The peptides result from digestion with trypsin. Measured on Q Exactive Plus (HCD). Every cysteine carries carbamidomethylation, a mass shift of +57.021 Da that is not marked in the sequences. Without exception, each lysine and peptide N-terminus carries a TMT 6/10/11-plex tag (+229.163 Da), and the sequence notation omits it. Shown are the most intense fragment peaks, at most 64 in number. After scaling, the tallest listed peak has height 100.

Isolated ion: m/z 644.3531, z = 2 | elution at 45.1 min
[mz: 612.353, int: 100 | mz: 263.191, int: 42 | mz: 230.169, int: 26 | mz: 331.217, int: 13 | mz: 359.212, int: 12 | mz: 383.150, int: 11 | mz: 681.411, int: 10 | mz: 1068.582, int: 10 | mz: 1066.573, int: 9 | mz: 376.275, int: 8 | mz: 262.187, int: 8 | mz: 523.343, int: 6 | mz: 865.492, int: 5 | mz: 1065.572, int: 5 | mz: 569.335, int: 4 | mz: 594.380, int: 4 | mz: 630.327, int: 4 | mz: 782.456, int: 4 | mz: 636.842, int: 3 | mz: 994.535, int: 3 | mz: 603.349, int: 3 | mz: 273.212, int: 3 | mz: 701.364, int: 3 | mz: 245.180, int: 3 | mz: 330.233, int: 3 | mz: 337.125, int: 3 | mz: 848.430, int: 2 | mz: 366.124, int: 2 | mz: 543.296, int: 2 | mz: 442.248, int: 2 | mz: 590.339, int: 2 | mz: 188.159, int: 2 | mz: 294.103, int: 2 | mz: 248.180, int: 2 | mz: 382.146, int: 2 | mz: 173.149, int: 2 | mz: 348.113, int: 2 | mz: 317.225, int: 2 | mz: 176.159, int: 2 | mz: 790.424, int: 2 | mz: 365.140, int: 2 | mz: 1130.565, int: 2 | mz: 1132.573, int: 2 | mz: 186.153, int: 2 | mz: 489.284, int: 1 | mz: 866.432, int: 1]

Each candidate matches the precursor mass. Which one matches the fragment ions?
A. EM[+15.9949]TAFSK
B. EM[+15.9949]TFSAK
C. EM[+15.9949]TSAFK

Answer: C

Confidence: 99%
Assignments:
  230.169 intact tag
  331.217 a1
  359.212 b1
  376.275 y1
  442.248 b2-CH4SO
  523.343 y2
  543.296 b3-CH4SO
  594.380 y3
  612.353 precursor-CH4SO++
  630.327 b4-CH4SO
  681.411 y4
  701.364 b5-CH4SO
  782.456 y5
  848.430 b6-CH4SO
  865.492 y6-CH4SO